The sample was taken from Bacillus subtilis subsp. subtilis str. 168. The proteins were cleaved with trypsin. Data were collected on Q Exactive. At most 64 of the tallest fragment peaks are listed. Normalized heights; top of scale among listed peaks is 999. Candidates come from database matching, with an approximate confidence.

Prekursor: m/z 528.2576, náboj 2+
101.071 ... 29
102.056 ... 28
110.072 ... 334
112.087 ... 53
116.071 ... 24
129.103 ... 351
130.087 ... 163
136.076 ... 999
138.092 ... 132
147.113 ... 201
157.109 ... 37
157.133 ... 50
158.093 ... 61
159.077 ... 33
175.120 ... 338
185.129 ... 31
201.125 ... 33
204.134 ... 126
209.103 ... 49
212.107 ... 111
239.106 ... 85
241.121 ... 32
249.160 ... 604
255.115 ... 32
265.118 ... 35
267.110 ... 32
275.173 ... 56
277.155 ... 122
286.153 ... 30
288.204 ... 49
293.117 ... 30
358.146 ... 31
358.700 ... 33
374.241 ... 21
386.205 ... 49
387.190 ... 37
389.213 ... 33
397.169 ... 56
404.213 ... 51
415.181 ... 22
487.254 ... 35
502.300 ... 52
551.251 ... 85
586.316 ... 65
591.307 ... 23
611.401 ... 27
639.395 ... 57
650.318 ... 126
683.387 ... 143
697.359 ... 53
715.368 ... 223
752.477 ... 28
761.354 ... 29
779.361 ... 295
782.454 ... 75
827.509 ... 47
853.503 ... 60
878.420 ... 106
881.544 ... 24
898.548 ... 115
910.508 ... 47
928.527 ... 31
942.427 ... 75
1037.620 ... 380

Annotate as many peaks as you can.
147.113 y1+ +K
404.213 y3+ +QE
551.251 y4+ +M[Oxidation]
650.318 y5+ +V
779.361 y6+ +E
942.427 y7+ +Y
277.155 b2+ +LY
129.103 y1-H2O+
130.087 y1-NH3+
386.205 y3-H2O+
387.190 y3-NH3+
586.316 y5-CH4SO+
715.368 y6-CH4SO+
761.354 y6-H2O+
878.420 y7-CH4SO+
487.254 b4-H2O+
249.160 a2+
101.071 imm Q
102.056 imm E
136.076 imm Y

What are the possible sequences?
LYEVM[Oxidation]QEK (prob. 99%)

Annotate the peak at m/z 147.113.
m/z 147.113, ion y1+, the last residue (K), charge 1+.

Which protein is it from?
Uncharacterized ABC transporter ATP-binding protein YkpA (ykpA, O31716), residues 92 to 99.

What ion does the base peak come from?
What appears at m/z 136.076 is imm Y, namely the immonium ion of tyrosine.